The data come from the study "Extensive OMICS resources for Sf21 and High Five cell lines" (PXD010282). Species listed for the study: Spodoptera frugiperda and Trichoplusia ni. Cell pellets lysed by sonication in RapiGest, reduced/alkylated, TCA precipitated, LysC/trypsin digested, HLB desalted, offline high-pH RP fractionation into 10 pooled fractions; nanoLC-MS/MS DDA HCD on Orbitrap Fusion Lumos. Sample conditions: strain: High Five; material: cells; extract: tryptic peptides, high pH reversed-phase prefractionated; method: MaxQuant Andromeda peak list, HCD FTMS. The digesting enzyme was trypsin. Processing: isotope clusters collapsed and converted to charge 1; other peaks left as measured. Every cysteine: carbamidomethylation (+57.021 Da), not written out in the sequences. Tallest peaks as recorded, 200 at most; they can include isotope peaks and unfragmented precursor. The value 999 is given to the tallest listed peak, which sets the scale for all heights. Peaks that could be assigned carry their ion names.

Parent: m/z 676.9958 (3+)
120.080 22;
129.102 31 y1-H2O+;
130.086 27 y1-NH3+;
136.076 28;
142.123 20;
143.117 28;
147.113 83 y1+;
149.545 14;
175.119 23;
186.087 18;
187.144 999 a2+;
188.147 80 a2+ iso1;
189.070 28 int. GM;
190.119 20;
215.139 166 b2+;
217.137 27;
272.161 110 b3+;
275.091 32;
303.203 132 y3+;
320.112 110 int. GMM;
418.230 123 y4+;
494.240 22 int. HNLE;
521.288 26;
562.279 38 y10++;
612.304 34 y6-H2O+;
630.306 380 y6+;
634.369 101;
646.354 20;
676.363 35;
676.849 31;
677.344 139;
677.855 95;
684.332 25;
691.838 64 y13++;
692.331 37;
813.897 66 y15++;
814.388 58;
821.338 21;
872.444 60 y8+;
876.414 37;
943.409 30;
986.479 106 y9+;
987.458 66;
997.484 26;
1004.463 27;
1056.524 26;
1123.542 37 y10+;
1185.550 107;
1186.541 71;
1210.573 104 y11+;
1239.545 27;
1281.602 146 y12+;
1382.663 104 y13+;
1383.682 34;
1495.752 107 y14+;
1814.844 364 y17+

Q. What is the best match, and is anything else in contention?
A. TIGMMITASHNLEPDN(+0.98)GVK, probability 99%